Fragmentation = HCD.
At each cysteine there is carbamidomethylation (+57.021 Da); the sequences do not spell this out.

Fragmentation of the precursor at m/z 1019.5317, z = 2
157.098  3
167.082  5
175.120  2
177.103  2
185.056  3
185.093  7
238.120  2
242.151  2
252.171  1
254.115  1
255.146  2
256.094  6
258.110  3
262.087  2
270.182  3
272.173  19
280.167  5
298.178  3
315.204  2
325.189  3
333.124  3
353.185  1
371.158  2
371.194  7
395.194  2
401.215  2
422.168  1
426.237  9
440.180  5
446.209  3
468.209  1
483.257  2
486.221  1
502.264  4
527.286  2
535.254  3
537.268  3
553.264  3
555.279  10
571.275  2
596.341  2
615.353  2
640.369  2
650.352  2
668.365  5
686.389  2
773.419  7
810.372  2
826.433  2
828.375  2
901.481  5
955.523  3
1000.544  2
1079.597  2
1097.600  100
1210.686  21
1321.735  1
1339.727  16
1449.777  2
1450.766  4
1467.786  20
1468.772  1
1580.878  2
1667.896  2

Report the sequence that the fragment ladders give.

Neutral mass 2037.049 Da (precursor m/z 1019.5317, 2+).

y series, read from the C-terminus, starting from water plus a proton (19.018):
y1 175.120: +156.102 = R
y2 272.173: +97.053 = P
y3 401.215: +129.042 = E
y4 502.264: +101.049 = T
y5 615.353: +113.089 = L/I
y6 686.389: +71.036 = A
y7 773.419: +87.030 = S
y8 901.481: +128.062 = Q
y9 1000.544: +99.063 = V
y10 1097.600: +97.056 = P
y11 1210.686: +113.086 = L/I
y12 1339.727: +129.041 = E
y13 1467.786: +128.059 = Q
y14 1580.878: +113.092 = L/I
y15 1667.896: +87.018 = S
What remains between the final y ion and the whole peptide (MH+)? 370.16 = an unread stretch

From the N-terminus, the b series, with one proton (1.007) as its origin:
b? 371.158: +370.151 = an unread stretch
b? 571.275: +200.117 = a gap that fits L/I + S, or T + V (order open)
b? 828.375: +257.100 = a gap that fits A + W, or C(+57.02) + P, or E + Q (order open)

From these steps alone: {370.151}SLQELPVQSALTEPR. Leu and Ile weigh the same, so both are written L.

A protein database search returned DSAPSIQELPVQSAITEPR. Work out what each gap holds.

370.151: DSAP, 370.149 by calculation
The whole peptide comes to 2037.038 Da, against 2037.049 measured.

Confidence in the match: 99%
Peaks accounted for:
ion	m/z
int(PS-CO)	157.098
int(PS-H2O)	167.082
y1	175.120
b2-H2O	185.056
int(PS)	185.093
int(IQ)	242.151
y2-NH3	255.146
b3-H2O	256.094
int(QE)	258.110
y2	272.173
int(PSI-H2O)	280.167
int(PSI)	298.178
int(PVQ)	325.189
int(IQE-H2O)	353.185
b4	371.158
int(IQE)	371.194
y3	401.215
int(PSIQ)	426.237
b5-H2O	440.180
int(PVQSA)	483.257
y4	502.264
b6-H2O	553.264
int(PSIQE)	555.279
b6	571.275
int(PVQSAI)	596.341
y5	615.353
int(PSIQEL)	668.365
y6	686.389
y7	773.419
b8-H2O	810.372
b8	828.375
y8	901.481
y9	1000.544
y10-H2O	1079.597
y10	1097.600
y11	1210.686
y12	1339.727
y13-H2O	1449.777
y13-NH3	1450.766
y13	1467.786
y14	1580.878
y15	1667.896